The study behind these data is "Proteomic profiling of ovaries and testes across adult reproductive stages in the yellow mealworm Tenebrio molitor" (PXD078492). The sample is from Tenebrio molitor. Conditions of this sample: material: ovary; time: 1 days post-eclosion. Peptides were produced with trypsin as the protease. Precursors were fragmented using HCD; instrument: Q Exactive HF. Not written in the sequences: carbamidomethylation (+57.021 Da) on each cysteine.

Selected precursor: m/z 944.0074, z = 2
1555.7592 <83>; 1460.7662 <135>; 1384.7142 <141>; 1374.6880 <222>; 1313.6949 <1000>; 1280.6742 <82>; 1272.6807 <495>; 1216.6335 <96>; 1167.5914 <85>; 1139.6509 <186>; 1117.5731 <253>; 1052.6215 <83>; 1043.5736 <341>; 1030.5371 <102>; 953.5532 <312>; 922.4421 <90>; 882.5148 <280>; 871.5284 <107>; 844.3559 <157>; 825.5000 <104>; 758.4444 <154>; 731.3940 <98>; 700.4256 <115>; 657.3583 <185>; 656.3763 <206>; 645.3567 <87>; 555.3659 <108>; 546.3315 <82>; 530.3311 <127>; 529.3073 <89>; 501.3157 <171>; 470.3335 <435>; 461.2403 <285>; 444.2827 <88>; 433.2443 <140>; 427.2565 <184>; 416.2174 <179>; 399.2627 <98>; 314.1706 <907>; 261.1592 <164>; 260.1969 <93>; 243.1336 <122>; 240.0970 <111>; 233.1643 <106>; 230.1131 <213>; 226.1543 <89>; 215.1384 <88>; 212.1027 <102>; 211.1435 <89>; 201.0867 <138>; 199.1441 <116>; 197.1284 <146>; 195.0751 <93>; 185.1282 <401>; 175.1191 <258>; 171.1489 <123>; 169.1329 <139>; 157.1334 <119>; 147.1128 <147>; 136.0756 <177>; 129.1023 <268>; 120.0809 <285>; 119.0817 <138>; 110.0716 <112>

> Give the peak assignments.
{"120.0809": "imm. F", "129.1023": "y1-H2O", "147.1128": "y1", "157.1334": "a2", "185.1282": "b2", "260.1969": "y2", "314.1706": "b3", "399.2627": "a4", "427.2565": "b4", "461.2403": "int AELF", "470.3335": "y4", "700.4256": "y6", "1030.5371": "y9", "1117.5731": "y10", "1216.6335": "y11", "1313.6949": "y12", "1460.7662": "y13"}

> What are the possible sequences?
IAELFPVSSQDTEPLIK (confidence 99%)

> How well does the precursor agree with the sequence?
Calculation gives m/z 944.0091, hence an error of -1.8 ppm.